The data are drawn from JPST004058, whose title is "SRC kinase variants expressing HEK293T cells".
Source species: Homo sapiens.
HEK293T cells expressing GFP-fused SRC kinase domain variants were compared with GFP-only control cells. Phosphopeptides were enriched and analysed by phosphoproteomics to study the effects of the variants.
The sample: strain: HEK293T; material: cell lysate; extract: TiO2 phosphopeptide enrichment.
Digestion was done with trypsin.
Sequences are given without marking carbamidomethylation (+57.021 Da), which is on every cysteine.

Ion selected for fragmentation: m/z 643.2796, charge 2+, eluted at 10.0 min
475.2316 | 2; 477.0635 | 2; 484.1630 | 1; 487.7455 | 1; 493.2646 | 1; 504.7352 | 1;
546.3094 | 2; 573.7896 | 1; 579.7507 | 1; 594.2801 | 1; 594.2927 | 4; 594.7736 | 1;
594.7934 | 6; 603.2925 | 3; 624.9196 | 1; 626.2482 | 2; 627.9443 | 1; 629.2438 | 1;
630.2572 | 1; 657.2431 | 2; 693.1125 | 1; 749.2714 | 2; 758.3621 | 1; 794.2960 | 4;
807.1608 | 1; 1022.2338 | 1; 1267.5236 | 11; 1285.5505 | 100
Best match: GAY(+79.97)REHPYGR
Certainty: highly likely
Calculated mass: 1284.5401 Da | Mass error: +3.5 ppm | Residues whose order the peaks leave open: G1-R4, P7-R10
What each peak is: {"1285.5505": "parent", "594.7934": "parent-H3PO4++ isotope", "594.2927": "parent-H3PO4++", "794.2960": "b6", "657.2431": "b5", "475.2316": "y4-NH3", "758.3621": "y6", "629.2438": "a5"}